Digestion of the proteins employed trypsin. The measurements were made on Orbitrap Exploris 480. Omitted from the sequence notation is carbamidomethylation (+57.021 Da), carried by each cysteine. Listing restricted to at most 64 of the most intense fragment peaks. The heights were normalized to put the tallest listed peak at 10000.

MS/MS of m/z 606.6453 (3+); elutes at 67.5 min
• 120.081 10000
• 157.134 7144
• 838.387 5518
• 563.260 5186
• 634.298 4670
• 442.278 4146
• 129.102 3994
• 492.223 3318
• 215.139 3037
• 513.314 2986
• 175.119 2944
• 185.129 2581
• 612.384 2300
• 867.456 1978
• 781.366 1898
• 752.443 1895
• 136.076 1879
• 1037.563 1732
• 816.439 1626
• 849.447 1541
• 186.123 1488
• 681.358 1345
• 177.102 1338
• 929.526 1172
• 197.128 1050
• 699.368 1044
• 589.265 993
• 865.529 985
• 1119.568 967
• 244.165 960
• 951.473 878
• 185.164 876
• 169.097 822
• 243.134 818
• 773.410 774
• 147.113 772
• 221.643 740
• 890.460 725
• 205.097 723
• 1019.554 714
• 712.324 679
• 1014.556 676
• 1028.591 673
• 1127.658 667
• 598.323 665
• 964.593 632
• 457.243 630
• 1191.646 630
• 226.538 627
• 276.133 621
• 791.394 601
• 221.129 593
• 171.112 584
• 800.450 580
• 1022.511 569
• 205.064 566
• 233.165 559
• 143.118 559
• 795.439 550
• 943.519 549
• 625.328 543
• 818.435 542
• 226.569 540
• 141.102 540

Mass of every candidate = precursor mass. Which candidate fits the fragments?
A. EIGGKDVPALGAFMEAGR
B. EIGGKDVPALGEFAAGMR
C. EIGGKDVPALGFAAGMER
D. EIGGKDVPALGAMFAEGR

C, which is EIGGKDVPALGFAAGMER. Matched b and y ions per candidate: 11 for A, 10 for B, 13 for C and 10 for D.

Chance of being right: 99%
Annotated peaks: Imm-F at 120.081, PA-CO internal at 141.102, IG-CO internal at 143.118, PA internal at 169.097, IG internal at 171.112, y1 at 175.119, GF-CO internal at 177.102, GK internal at 186.123, VP internal at 197.128, GF internal at 205.097, a2 at 215.139, b2 at 243.134, GFA internal at 276.133, y4 at 492.223, y5 at 563.260, y6 at 634.298, b7-H2O at 681.358, b7 at 699.368, y7 at 781.366, y8 at 838.387, b9-H2O at 849.447, b9 at 867.456, y9 at 951.473, b11-H2O at 1019.554, y10 at 1022.511, b11 at 1037.563, y11 at 1119.568
Likely also present: AIEEGKYVIGM(+15.99)VAPAVR, 3+, precursor 607.00. Ions: b2 at 185.129, y4 at 442.278, y5 at 513.314, y6 at 612.384, b7 at 791.394, y8 at 816.439, b8 at 890.460, y9 at 929.526, y10 at 1028.591